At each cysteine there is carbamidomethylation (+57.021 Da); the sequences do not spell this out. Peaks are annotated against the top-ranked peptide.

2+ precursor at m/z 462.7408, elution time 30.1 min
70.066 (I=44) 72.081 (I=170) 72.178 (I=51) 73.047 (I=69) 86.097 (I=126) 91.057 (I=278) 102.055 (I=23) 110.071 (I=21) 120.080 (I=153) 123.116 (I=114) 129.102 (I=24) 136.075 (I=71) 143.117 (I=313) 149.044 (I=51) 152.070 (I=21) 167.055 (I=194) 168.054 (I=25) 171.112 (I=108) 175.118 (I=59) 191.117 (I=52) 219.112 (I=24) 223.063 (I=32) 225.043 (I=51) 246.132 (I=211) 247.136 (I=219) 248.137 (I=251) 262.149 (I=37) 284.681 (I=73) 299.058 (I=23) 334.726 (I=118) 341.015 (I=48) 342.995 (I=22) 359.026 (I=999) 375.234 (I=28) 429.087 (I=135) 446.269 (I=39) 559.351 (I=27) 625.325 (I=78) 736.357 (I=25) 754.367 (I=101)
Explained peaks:
72.081  immonium V
86.097  immonium L/I
102.055  immonium E
136.075  immonium Y
143.117  a2
171.112  b2
175.118  y1
262.149  y2
375.234  y3
625.325  y5
736.357  y6-18
754.367  y6
Candidate peptides: {"AVESYLSR": "99%"}
Molecular formula: C40H65N11O14; Theoretical neutral mass: 923.4712 Da; Backbone bonds with an ion: 5 of 7; Organism: Nitrospira moscoviensis; Measured neutral mass: 923.467 Da

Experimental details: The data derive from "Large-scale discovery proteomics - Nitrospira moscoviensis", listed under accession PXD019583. The sample was sourced from Nitrospira moscoviensis. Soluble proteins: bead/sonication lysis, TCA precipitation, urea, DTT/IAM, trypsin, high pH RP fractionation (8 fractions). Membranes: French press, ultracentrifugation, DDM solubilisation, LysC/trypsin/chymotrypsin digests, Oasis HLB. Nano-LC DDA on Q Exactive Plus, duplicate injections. Experimental condition: run type: fraction series; strain: M-1; genome: NZ_CP011801.1; material: cells; medium: NOB mineral salts medium with nitrite; setting: membrane bioreactor, steady state; extract: soluble protein fraction, high pH reversed-phase fractionated; fraction: high pH fraction 8. Digested with trypsin.